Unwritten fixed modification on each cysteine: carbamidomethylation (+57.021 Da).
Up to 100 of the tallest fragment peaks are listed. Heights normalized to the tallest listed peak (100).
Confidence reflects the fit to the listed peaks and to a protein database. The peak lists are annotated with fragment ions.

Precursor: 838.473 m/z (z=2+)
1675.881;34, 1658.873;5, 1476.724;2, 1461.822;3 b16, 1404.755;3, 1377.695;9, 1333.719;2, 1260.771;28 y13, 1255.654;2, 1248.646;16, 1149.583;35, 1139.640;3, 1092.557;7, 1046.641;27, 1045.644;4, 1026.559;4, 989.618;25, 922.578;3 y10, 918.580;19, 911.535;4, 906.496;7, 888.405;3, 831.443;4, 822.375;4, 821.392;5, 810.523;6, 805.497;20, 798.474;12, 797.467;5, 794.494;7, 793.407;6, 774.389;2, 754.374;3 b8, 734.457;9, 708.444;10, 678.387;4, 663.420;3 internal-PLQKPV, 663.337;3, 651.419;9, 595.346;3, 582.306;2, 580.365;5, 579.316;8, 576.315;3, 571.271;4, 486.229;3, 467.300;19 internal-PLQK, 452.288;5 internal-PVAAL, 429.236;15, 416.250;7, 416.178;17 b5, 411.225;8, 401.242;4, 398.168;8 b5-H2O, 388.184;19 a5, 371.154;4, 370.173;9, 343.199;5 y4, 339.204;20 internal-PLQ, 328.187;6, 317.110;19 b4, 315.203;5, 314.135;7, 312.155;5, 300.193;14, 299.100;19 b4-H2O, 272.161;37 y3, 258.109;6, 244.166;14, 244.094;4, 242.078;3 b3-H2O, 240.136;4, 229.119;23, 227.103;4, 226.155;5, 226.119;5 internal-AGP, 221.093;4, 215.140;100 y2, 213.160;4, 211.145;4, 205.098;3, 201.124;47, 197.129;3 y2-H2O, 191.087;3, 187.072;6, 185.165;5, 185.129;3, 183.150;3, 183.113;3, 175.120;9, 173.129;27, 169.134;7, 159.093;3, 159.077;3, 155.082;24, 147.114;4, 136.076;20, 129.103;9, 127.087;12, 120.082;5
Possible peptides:
#1 DGSGVPLQKPVAALAGPV (confidence 90%)
Modified residues: none
Theoretical neutral mass: 1674.9305 Da
Explained intensity: 31%
Cleavages seen: 6 of 17
Organism: Streptomyces rimosus

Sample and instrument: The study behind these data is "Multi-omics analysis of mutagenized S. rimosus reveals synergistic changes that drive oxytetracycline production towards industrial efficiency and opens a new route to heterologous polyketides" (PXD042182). Taxon: Streptomyces rimosus subsp. rimosus. Cleavage enzyme: trypsin. Mass spectrometer used: Q Exactive HF. The software merged each recognised isotope cluster into one peak at charge 1.